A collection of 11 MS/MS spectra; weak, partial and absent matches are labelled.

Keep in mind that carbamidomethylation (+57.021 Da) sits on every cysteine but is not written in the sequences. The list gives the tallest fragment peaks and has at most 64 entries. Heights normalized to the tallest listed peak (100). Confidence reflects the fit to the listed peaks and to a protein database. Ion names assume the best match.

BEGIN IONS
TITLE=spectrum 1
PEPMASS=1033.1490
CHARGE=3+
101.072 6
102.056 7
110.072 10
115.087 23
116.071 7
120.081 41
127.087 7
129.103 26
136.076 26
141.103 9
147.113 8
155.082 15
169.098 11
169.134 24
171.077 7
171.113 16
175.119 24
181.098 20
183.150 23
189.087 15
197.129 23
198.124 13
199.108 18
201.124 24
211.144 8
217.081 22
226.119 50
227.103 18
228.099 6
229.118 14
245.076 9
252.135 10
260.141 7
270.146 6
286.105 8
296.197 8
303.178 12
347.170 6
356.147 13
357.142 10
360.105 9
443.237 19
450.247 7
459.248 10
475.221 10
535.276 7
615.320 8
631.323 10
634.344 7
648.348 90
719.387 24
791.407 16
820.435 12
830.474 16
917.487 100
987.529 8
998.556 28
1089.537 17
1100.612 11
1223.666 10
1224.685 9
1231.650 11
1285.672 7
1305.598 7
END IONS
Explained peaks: 175.119 y1; 303.178 y2; 450.247 y3; 648.348 y5; 719.387 y6; 820.435 y7; 917.487 y8; 459.248 y8(2+); 1089.537 y10; 1305.598 y12; 217.081 b2; 791.407 b7; 987.529 b9; 1100.612 b10; 1231.650 b11; 631.323 y5-17; 286.105 b3-18; 357.142 b4-18; 189.087 a2; 141.103 internal-AP-28; 169.098 internal-AP; 169.134 internal-PV-28; 171.113 internal-PT-28; 181.098 internal-PT-18; 197.129 internal-PV; 199.108 internal-PT; 252.135 internal-PTA-18; 270.146 internal-PTA; 615.320 internal-PVLMSS; 101.072 imm. Q; 102.056 imm. E; 120.081 imm. F
Proposed sequence: TDSAFLRPVLMSSAS[+79.9663]FSEGDPTAPTFQR isolated at M+2, doubtful or TDSAFLRPVLMS[+79.9663]SASFSEGDPTAPTFQR isolated at M+2, doubtful or TDSAFLRPVLMSS[+79.9663]ASFSEGDPTAPTFQR isolated at M+2, doubtful or TDSAFLRPVLMSSASFS[+79.9663]EGDPTAPTFQR isolated at M+2, doubtful
These differ only in where the modification sits.
Species: Neurospora crassa

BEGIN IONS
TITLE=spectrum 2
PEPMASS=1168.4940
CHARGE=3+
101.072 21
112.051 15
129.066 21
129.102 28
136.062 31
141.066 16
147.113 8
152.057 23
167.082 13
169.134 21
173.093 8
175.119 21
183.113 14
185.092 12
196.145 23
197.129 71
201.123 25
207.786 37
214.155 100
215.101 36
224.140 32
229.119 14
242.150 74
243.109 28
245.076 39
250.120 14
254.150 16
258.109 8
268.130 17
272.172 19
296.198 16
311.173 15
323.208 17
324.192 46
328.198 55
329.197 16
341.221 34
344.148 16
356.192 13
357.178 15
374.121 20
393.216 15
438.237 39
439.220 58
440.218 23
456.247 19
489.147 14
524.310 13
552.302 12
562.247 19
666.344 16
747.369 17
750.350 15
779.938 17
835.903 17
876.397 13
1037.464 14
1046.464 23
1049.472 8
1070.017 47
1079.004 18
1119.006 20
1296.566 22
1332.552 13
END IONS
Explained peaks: 562.247 y5; 747.369 y7; 876.397 y8; 242.150 b2; 341.221 b3; 456.247 b4; 245.076 y2-17; 1332.552 y14-98; 224.140 b2-18; 323.208 b3-18; 324.192 b3-17; 438.237 b4-18; 439.220 b4-17; 552.302 b5-17; 666.344 b6-18; 1296.566 b11-18; 101.072 a1; 214.155 a2; 258.109 internal-AEG; 344.148 internal-DID; 357.178 internal-PSTA; 374.121 internal-DEE; 489.147 internal-DEED
Proposed sequence: QLVDIDEEDEQPSTATTAEGS[+79.9663]GTGDEGKKDGEN isolated at M+1, doubtful or QLVDIDEEDEQPSTATTAEGSGT[+79.9663]GDEGKKDGEN isolated at M+1, doubtful
These differ only in where the modification sits.

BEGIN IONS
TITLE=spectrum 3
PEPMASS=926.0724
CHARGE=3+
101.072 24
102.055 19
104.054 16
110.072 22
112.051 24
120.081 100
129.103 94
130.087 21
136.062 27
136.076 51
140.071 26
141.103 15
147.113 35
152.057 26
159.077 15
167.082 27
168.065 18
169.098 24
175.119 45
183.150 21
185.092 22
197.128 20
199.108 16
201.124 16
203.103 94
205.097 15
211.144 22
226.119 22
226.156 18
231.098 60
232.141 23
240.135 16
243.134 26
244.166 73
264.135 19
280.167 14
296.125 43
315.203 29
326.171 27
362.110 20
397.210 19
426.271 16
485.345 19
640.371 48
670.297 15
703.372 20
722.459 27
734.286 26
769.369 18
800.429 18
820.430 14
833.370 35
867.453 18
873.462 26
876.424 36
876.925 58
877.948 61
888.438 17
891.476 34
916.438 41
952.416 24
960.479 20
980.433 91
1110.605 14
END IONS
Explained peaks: 147.113 y1; 244.166 y2; 315.203 y3; 640.371 y6; 231.098 b2; 129.103 y1-18; 130.087 y1-17; 226.156 y2-18; 203.103 a2; 326.171 internal-PLD; 397.210 internal-PLDA; 102.055 imm. E; 104.054 imm. M; 136.076 imm. Y
Proposed sequence: TEGDYDAVSEERS[+79.9663]EAMANVPLDAPK isolated at M+2, doubtful or TEGDYDAVS[+79.9663]EERSEAMANVPLDAPK isolated at M+2, doubtful or TEGDY[+79.9663]DAVSEERSEAMANVPLDAPK isolated at M+2, doubtful
These differ only in where the modification sits.

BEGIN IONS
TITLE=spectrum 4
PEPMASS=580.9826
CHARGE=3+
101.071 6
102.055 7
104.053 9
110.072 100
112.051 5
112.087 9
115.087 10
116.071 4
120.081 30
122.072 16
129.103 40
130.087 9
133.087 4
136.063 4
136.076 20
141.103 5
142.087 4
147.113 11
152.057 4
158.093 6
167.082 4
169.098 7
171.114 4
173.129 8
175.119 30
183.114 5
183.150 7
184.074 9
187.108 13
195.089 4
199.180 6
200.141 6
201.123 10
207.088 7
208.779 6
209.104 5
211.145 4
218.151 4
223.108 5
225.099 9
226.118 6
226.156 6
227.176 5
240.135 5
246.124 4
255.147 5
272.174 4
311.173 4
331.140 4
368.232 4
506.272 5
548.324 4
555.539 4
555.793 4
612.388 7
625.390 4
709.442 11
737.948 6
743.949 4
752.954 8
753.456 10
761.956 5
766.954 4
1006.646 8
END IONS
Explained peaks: 175.119 y1; 612.388 y6; 1006.646 y10; 625.390 y12(2+); 225.099 b2; 158.093 y1-17; 368.232 y3-17; 709.442 y14-98(2+); 752.954 y15-98(2+); 207.088 b2-18; 110.072 imm. H; 112.087 imm. R-17; 753.456 y15-98(2+)+i
Proposed sequence: HSS[+79.9663]VSRPLALGGLPIR isolated at M+1, leaning or HS[+79.9663]SVSRPLALGGLPIR isolated at M+1, doubtful
These differ only in where the modification sits.

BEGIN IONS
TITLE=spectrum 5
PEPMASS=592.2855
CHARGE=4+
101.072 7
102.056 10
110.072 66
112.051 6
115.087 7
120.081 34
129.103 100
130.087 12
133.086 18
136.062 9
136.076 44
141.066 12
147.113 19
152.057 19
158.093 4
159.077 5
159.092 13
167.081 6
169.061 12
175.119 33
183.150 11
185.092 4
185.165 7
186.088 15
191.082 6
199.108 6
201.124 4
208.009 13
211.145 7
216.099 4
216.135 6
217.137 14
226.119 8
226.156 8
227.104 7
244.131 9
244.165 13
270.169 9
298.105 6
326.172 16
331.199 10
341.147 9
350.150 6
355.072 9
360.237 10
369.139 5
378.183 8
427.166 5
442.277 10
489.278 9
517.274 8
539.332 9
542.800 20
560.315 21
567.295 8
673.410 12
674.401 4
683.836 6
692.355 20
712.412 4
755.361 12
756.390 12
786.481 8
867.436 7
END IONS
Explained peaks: 147.113 y1; 331.199 y3; 427.166 y7(2+); 517.274 b5; 542.800 b10(2+); 692.355 b13(2+); 129.103 y1-18; 130.087 y1-17; 216.135 y2-18; 755.361 y7-98; 378.183 y7-98(2+); 683.836 b13-17(2+); 489.278 a5; 567.295 precursor-98(4+); 102.056 imm. E
Proposed sequence: RSSVSKPARDPSDKPEES[+79.9663]PSK isolated at M+2, fairly confident
Calculated monoisotopic mass: 2363.1118 Da | Explained intensity: 30% | Backbone bonds with an ion: 6 of 20 | Species: Neurospora crassa | Order not shown by the fragments: R1-S5, K6-D10, P11-D13, P15-S18, P19-S20

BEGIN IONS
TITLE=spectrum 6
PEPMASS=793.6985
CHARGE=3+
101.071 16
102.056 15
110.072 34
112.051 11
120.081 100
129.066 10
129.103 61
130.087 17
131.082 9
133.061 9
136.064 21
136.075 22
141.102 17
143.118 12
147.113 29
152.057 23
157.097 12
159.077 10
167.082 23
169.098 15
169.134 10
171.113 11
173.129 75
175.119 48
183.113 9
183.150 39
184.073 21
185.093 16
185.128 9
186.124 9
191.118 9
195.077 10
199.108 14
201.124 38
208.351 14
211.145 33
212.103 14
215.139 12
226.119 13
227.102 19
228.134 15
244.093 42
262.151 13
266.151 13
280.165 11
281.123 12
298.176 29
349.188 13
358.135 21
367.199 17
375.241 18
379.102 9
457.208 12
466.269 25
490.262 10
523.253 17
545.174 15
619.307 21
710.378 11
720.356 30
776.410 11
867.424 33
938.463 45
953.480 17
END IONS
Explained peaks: 147.113 y1; 298.176 b5(2+); 710.378 b6; 953.480 b8; 129.103 y1-18; 130.087 y1-17; 101.071 imm. Q; 102.056 imm. E
Proposed sequence: RPVELDQDIDEDT[+79.9663]PEKDGVK isolated at M+1, doubtful

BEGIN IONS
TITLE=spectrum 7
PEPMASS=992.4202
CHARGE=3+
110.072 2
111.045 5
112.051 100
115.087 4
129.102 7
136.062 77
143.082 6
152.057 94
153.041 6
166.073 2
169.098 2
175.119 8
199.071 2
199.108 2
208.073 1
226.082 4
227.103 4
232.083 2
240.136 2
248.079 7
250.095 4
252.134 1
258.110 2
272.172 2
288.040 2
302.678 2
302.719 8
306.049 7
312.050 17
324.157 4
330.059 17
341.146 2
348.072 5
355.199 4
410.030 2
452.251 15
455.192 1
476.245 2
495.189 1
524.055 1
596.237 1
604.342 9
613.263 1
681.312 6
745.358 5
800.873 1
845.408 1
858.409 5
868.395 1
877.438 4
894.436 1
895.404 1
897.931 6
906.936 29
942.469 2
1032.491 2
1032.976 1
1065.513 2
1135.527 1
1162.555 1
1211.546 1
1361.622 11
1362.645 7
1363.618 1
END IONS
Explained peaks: 175.119 y1; 476.245 y4; 604.342 y5; 302.678 y5(2+); 877.438 y8; 1135.527 y10; 1361.622 y12; 681.312 y12(2+); 745.358 y13(2+); 858.409 y15(2+); 906.936 y16(2+); 143.082 b2; 258.110 b3; 800.873 y14-18(2+); 897.931 y16-18(2+); 1032.491 y19-98(2+); 341.146 b4-98; 455.192 b5-98; 613.263 b7-98; 115.087 a2; 324.157 internal-PPE; 355.199 internal-PEK; 452.251 internal-PPEK
Proposed sequence: AADT[+79.9663]NGTTT[+79.9663]PAPPEKPEEESADKTAER isolated at M+2, tentative or AADTNGTT[+79.9663]T[+79.9663]PAPPEKPEEESADKTAER isolated at M+2, doubtful or AADTNGT[+79.9663]TT[+79.9663]PAPPEKPEEESADKTAER isolated at M+2, doubtful
These differ only in where the modification sits.
Species: Neurospora crassa

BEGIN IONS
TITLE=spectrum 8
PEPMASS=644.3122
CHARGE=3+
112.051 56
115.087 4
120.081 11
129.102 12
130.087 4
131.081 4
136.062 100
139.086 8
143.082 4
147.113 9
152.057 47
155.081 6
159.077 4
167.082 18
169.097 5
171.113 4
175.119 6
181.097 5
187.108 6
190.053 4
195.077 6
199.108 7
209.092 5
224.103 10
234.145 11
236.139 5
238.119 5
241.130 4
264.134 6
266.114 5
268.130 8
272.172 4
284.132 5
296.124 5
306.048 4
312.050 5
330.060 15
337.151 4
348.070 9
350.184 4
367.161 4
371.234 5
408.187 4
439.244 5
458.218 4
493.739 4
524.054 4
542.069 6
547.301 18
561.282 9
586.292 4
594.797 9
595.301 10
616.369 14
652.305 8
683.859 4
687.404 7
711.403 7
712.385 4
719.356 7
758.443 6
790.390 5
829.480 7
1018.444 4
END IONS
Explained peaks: 147.113 y1; 616.369 y6; 687.404 y7; 758.443 y8; 829.480 y9; 129.102 y1-18; 130.087 y1-17; 209.092 b2-17; 296.124 b3-17; 367.161 b4-17; 652.305 b7-18
Proposed sequence: QPSAQSAPS[+79.9663]PAAAAPSTLAK, tentative or QPSAQS[+79.9663]APSPAAAAPSTLAK, tentative
These differ only in where the modification sits.
Species: Neurospora crassa

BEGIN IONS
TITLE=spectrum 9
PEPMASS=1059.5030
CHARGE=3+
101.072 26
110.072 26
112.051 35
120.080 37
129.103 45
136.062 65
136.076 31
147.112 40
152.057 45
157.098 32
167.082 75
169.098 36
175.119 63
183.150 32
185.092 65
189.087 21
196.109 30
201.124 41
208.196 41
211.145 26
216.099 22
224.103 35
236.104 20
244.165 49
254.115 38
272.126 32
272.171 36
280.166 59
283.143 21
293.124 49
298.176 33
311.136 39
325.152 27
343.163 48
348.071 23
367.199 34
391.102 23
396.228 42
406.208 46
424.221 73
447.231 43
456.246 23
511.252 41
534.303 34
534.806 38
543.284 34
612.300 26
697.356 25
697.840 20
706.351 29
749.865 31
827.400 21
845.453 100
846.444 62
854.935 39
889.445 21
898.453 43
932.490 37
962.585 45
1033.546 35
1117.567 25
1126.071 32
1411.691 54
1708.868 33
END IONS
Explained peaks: 175.119 y1; 447.231 y4; 845.453 y8; 932.490 y9; 1411.691 y14; 706.351 y14(2+); 749.865 y15(2+); 1708.868 y17; 854.935 y17(2+); 898.453 y18(2+); 1126.071 y23(2+); 543.284 y5-17; 697.840 y14-17(2+); 889.445 y18-18(2+); 1117.567 y23-17(2+); 224.103 b3-98; 311.136 b4-98; 391.102 b4-18; 424.221 b5-98; 511.252 b6-98; 612.300 b7-98; 827.400 b9-98; 254.115 internal-PSS-18; 272.126 internal-PSS; 280.166 internal-PSL-18; 298.176 internal-PSL; 343.163 internal-PSSA; 456.246 internal-PSSAI; 101.072 imm. Q; 110.072 imm. H
Proposed sequence: GS[+79.9663]PSLSTSQPSSAISPLSPSGHTSPSTLSANR isolated at M+1, tentative or GSPS[+79.9663]LSTSQPSSAISPLSPSGHTSPSTLSANR isolated at M+1, doubtful or GSPSLSTS[+79.9663]QPSSAISPLSPSGHTSPSTLSANR isolated at M+1, doubtful
These differ only in where the modification sits.

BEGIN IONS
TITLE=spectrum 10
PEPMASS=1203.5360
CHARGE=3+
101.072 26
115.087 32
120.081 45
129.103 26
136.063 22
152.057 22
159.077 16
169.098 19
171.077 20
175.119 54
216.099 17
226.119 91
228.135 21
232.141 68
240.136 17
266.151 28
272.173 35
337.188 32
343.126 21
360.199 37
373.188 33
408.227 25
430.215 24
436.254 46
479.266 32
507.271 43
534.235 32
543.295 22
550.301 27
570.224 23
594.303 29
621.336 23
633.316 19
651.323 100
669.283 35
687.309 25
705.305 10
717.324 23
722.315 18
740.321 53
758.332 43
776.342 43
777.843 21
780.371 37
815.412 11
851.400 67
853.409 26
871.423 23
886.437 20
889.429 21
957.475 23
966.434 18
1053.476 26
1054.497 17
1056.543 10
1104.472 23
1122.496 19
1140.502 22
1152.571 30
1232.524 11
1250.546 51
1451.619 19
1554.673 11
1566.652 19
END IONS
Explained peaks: 175.119 y1; 232.141 y2; 360.199 y3; 507.271 y4; 594.303 y5; 651.323 y6; 780.371 y7; 851.400 y8; 966.434 y9; 1053.476 y10; 705.305 b8; 776.342 b9; 889.429 b10; 633.316 y6-18; 1122.496 y11-98; 1250.546 y13-98; 669.283 y14-98(2+); 1451.619 y16-98; 343.126 b4-18; 758.332 b9-18; 871.423 b10-18; 159.077 internal-TG; 216.099 internal-SQ; 226.119 internal-PQ; 228.135 internal-GVA; 373.188 internal-PQF; 543.295 internal-PQFGL; 101.072 imm. Q; 120.081 imm. F
Proposed sequence: DGSTSTGVAIPQFGLGSQAAVNGGSGAS[+79.9663]SDAEGSFQGR isolated at M+1, leaning or DGSTSTGVAIPQFGLGSQAAVN[+0.9840]GGS[+79.9663]GASSDAEGSFQGR, doubtful

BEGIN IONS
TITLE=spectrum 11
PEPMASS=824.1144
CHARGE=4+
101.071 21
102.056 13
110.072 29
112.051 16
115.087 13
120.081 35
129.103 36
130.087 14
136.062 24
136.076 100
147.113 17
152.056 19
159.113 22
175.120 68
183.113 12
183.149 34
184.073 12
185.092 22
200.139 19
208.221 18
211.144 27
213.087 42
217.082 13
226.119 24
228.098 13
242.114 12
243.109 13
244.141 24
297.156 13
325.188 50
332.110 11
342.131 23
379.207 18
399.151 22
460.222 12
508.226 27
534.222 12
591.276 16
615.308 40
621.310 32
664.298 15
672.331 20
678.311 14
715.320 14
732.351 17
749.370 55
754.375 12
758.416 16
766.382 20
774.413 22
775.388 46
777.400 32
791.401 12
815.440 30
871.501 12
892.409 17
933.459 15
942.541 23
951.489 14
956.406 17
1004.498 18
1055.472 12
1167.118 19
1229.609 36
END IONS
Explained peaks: 175.120 y1; 664.298 y11(2+); 243.109 b2; 508.226 b4; 621.310 b5; 749.370 b6; 244.141 y2-98; 933.459 y8-98; 1004.498 y9-98; 1229.609 y11-98; 615.308 y11-98(2+); 672.331 y12-98(2+); 777.400 y14-98(2+); 732.351 b6-17; 297.156 internal-PQA; 325.188 internal-PLN; 332.110 internal-SED; 342.131 internal-PDE; 379.207 internal-QHI; 399.151 internal-PDEG; 101.071 imm. Q; 102.056 imm. E; 110.072 imm. H; 136.076 imm. Y
Proposed sequence: NQQHIQPDEGYSEDPLNPQANSSCLKS[+79.9663]R isolated at M+1, leaning or NQQHIQPDEGYSEDPLNPQANSS[+79.9663]CLKSR isolated at M+1, doubtful or NQQHIQPDEGYSEDPLNPQANS[+79.9663]SCLKSR isolated at M+1, doubtful
These differ only in where the modification sits.
Species: Neurospora crassa

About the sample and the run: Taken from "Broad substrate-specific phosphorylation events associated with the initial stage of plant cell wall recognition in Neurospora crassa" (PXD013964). Species: Neurospora crassa. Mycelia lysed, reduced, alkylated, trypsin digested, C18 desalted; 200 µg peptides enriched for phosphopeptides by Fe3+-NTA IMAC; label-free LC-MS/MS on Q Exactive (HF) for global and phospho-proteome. Protease for the digest: trypsin.